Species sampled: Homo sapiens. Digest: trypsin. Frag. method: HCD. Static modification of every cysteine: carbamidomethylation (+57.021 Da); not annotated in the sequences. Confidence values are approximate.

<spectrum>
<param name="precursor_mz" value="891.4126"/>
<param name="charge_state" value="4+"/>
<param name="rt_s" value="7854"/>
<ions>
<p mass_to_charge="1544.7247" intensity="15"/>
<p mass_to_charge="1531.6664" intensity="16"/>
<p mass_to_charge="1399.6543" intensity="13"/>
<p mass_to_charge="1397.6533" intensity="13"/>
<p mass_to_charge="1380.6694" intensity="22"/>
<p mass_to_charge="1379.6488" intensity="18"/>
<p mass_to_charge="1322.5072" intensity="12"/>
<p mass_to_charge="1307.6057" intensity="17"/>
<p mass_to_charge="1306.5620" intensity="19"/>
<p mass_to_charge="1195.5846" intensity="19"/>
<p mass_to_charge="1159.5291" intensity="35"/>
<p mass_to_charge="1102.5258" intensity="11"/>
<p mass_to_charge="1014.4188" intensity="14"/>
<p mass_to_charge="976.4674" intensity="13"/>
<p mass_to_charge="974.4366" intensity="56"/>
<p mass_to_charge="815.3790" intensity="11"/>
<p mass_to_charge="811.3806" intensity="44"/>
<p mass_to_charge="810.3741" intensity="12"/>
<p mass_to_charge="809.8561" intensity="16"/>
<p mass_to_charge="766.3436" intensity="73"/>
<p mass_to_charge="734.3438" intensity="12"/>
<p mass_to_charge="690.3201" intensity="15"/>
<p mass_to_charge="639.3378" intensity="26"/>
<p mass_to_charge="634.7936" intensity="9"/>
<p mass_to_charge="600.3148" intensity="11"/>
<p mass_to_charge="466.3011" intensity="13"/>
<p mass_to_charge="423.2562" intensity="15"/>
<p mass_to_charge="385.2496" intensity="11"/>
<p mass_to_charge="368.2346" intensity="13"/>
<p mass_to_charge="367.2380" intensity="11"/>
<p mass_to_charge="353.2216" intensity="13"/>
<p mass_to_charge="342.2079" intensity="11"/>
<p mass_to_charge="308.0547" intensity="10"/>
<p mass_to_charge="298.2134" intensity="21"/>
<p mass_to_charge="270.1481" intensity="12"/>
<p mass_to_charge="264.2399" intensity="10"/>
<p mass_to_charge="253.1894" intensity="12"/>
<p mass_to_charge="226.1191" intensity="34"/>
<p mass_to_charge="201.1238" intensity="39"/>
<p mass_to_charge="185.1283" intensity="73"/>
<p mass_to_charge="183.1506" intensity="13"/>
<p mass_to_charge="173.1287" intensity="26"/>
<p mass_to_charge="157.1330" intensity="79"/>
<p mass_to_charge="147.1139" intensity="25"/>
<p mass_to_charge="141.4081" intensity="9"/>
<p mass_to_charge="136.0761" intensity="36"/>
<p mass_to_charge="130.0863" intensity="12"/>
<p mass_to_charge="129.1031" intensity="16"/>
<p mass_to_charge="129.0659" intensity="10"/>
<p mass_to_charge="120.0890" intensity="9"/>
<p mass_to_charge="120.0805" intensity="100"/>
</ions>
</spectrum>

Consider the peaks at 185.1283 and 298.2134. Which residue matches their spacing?
The interval measures 113.0851 and matches leucine or isoleucine (L/I), residue mass 113.0841.

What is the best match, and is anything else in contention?
ALLSVMDDHNVDSFISLSSPQM(+15.99)GQYGDTDYLK
ID confidence: 0.99

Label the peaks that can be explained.
120.0805 [immonium F] | 129.1031 [y1-H2O] | 130.0863 [y1-NH3] | 136.0761 [immonium Y] | 147.1139 [y1] | 157.1330 [a2] | 173.1287 [int LS-CO] | 185.1283 [b2] | 201.1238 [int LS] | 226.1191 [int PQ] | 298.2134 [b3] | 367.2380 [b4-H2O] | 385.2496 [b4] | 423.2562 [y3] | 466.3011 [b5-H2O] | 639.3378 [y5] | 690.3201 [b13-H2O^2+] | 734.3438 [y13-CH4SO^2+] | 766.3436 [y13^2+] | 809.8561 [y14^2+] | 811.3806 [y7] | 974.4366 [y8] | 1102.5258 [y9] | 1159.5291 [y10] | 1195.5846 [b11] | 1306.5620 [y11] | 1379.6488 [b13-H2O] | 1397.6533 [b13] | 1531.6664 [y13] | 1544.7247 [b14]

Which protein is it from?
Lysosomal thioesterase PPT2 (PPT2, Q9UMR5), residues 119 to 150.